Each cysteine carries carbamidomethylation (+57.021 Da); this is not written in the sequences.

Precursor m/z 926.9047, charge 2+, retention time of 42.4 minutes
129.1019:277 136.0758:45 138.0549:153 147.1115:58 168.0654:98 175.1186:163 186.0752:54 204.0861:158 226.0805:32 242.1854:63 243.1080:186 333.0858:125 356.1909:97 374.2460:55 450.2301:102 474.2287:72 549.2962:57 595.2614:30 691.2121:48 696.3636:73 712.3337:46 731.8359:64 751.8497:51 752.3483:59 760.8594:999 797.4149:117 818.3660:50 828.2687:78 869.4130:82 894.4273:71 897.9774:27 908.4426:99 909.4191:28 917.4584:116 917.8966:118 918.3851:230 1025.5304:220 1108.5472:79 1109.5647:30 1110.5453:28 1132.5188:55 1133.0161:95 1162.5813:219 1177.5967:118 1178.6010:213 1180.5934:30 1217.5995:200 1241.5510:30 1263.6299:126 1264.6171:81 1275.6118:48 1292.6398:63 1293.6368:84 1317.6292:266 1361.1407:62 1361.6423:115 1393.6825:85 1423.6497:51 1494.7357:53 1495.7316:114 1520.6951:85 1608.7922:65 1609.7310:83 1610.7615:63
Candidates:
#1 CGDPCTHVETFVSSTR: confident
Chemical formula: C75H117N23O28S2
Bonds covered: 11 of 15
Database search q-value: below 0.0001
Protein: ClpX-type ZB domain-containing protein (100121647, A0A7M7GF59)
Protein positions: 82-97
Species: Nasonia vitripennis
Peak labels:
129.1019 277 unassigned
136.0758 45 unassigned
138.0549 153 unassigned
147.1115 58 unassigned
168.0654 98 unassigned
175.1186 163 y1
186.0752 54 unassigned
204.0861 158 unassigned
226.0805 32 unassigned
242.1854 63 unassigned
243.1080 186 unassigned
333.0858 125 b3
356.1909 97 unassigned
374.2460 55 unassigned
450.2301 102 y4
474.2287 72 unassigned
549.2962 57 y5
595.2614 30 PCTHV internal
691.2121 48 b6
696.3636 73 y6
712.3337 46 y12 2+
731.8359 64 unassigned
751.8497 51 y13-H2O 2+
752.3483 59 y13-NH3 2+
760.8594 999 y13 2+
797.4149 117 y7
818.3660 50 y14 2+
828.2687 78 b7
869.4130 82 unassigned
894.4273 71 unassigned
897.9774 27 unassigned
908.4426 99 y8-H2O
909.4191 28 y8-NH3
917.4584 116 unassigned
917.8966 118 p-H2O 2+
918.3851 230 p-NH3 2+
1025.5304 220 y9
1108.5472 79 unassigned
1109.5647 30 unassigned
1110.5453 28 unassigned
1132.5188 55 unassigned
1133.0161 95 unassigned
1162.5813 219 y10
1177.5967 118 unassigned
1178.6010 213 unassigned
1180.5934 30 unassigned
1217.5995 200 unassigned
1241.5510 30 unassigned
1263.6299 126 y11
1264.6171 81 unassigned
1275.6118 48 unassigned
1292.6398 63 unassigned
1293.6368 84 unassigned
1317.6292 266 unassigned
1361.1407 62 unassigned
1361.6423 115 unassigned
1393.6825 85 unassigned
1423.6497 51 y12
1494.7357 53 unassigned
1495.7316 114 unassigned
1520.6951 85 y13
1608.7922 65 unassigned
1609.7310 83 unassigned
1610.7615 63 unassigned

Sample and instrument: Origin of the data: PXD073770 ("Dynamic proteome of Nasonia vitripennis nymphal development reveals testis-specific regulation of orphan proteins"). The biological source of the sample is Nasonia vitripennis. Peptides were generated by digestion with trypsin. Recorded on Q Exactive HF.